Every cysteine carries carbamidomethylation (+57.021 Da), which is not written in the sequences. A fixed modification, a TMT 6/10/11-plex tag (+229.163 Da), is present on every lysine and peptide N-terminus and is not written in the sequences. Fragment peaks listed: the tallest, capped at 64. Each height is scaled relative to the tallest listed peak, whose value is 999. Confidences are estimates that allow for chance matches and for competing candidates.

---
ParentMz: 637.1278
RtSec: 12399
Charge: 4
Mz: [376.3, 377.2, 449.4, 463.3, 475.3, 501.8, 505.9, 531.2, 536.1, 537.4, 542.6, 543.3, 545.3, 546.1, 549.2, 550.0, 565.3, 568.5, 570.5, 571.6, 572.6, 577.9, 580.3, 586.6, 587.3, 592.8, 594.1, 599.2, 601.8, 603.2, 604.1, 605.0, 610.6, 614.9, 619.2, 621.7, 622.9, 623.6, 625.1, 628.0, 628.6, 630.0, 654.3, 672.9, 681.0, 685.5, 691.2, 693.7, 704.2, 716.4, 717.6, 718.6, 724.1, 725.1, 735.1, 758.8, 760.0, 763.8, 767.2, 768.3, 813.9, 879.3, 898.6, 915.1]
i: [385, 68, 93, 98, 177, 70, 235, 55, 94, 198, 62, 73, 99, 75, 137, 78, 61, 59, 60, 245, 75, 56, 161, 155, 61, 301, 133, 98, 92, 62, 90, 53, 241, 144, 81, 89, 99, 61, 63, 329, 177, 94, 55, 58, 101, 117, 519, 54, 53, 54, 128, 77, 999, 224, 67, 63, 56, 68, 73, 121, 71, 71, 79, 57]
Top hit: ALAIVEALSGKDMANQVK
Match confidence: near certain
Formula: C104[13C]12H200N25[15N]3O32S
Mass error: -3.8 ppm
Share of listed intensity explained: 14%
Bond coverage: 4 of 17
Neutral mass: 2544.482 Da
Termini: one end was not made by the enzyme
Ion assignments: y_1 at 376.3; y_1 iso1 at 377.2; y_2 at 475.3; b_4-H2O at 580.3; y_4 at 717.6; y_4 iso1 at 718.6; y_10^2+ at 768.3; b_14^2+ at 915.1

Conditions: Sampled organism(s): Rattus norvegicus. Sample conditions: strain: Han Wistar (RjHan:WI); time: 12 weeks on diet; diet: CDAA and CSAA animals mixed in one TMT plex. Digestion: trypsin. Fragmentation was carried out by CID, with Orbitrap Fusion Lumos as the instrument. Fragments were measured at unit resolution, so match them within 0.5 m/z.